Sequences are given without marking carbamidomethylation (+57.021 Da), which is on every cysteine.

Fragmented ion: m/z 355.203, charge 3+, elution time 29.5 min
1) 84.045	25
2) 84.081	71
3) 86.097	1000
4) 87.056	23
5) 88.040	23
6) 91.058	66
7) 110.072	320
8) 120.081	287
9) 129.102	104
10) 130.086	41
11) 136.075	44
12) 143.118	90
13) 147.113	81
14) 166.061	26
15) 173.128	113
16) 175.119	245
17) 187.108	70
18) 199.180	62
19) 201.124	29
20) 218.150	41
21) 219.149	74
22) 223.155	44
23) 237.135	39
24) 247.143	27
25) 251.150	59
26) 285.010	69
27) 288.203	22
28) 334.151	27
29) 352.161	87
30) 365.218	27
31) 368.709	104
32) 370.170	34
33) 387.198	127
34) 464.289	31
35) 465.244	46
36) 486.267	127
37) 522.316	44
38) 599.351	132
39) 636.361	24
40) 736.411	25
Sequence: IDVHLVPDR 0.99
Mods: none
Explained intensity: 62%
Backbone bonds with an ion: 5 of 8
Precursor neutral mass: 1062.587 Da
Order not fixed by the main ion series: I1-V3, P7-D8
Matched peaks: 175.119: y1, 387.198: y3, 486.267: y4, 599.351: y5, 736.411: y6, 368.709: y6++, 465.244: b4, 370.170: y3-NH3, 201.124: a2, 223.155: HL-CO internal, 237.135: VH internal, 251.150: HL internal, 352.161: DVH internal, 86.097: L/I immonium, 88.040: D immonium, 110.072: H immonium

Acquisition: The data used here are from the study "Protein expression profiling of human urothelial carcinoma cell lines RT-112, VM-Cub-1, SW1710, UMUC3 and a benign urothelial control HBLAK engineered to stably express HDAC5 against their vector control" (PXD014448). The sample originates from Homo sapiens. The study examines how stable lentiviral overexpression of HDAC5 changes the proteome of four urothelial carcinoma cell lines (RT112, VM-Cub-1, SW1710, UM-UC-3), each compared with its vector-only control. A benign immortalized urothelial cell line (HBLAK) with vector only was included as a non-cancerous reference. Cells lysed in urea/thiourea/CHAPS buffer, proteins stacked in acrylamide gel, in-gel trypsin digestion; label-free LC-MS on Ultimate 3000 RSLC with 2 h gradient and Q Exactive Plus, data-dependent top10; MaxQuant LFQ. Sample details: strain: UM-UC-3; material: cultured cells; genotype: HDAC5 overexpression (lentiviral); health: urothelial carcinoma; medium: DMEM GlutaMAX with 10% fetal calf serum. Proteolysis was carried out with trypsin. Ion dissociation was performed by HCD.